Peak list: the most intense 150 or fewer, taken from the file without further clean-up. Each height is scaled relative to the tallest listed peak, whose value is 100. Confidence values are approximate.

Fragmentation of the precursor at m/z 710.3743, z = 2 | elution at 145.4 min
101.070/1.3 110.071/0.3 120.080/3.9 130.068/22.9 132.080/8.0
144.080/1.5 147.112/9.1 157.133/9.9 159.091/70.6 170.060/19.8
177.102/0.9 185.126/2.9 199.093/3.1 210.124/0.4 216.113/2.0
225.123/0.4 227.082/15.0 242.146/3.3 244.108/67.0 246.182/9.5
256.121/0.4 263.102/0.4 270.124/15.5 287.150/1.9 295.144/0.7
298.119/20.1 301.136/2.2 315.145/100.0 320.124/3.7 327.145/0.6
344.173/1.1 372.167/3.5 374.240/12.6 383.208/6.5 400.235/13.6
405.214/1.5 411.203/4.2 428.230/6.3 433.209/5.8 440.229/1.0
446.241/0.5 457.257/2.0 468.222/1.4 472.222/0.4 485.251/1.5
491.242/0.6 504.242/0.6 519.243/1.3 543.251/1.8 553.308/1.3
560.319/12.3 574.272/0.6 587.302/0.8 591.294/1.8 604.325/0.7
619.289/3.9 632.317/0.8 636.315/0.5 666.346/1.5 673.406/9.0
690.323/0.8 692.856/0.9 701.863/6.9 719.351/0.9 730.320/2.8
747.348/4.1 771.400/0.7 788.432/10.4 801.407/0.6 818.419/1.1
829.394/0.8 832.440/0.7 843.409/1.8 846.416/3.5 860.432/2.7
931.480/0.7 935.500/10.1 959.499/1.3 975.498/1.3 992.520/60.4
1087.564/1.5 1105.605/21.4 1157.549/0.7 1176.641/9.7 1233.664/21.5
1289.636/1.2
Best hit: WGAIGFDLWQVK
Match confidence: almost certain, 99%
PTMs: none | Calculated mass: 1418.7347 Da | Error: -0.4 ppm | Protein's organism: Heligmosomoides polygyrus | Termini: one end was not made by the enzyme
Peak identities:
m/z 147.11: y1
m/z 246.18: y2
m/z 374.24: y3
m/z 560.32: y4
m/z 673.41: y5
m/z 788.43: y6
m/z 935.50: y7
m/z 992.52: y8
m/z 1105.61: y9
m/z 553.31: y9^2
m/z 1176.64: y10
m/z 1233.66: y11
m/z 244.11: b2
m/z 315.15: b3
m/z 428.23: b4
m/z 485.25: b5
m/z 632.32: b6
m/z 747.35: b7
m/z 860.43: b8
m/z 771.40: y6-NH3
m/z 975.50: y8-NH3
m/z 1157.55: b10-NH3
m/z 216.11: a2
m/z 287.15: a3
m/z 400.24: a4
m/z 457.26: a5
m/z 604.33: a6
m/z 719.35: a7
m/z 832.44: a8
m/z 701.86: p-NH3^2
m/z 263.10: internal FD
m/z 320.12: internal GFD
m/z 433.21: internal IGFD
m/z 101.07: imm(Q)
m/z 120.08: imm(F)
m/z 159.09: imm(W)

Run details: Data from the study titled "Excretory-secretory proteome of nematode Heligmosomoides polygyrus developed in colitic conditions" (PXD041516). Organism of origin: Heligmosomoides polygyrus bakeri. The study compares the excretory-secretory proteins of Heligmosomoides polygyrus bakeri fourth-stage larvae, males and females, that developed in mice with dextran sulphate sodium-induced colitis or in untreated control mice. Larvae were collected six days after infection, cultured by sex, and their secreted proteins identified by LC-MS/MS. Sample conditions: material: excretory-secretory products; time: L4 stage (6 days post infection). Proteolysis was carried out with trypsin. Recorded on LTQ Orbitrap Elite.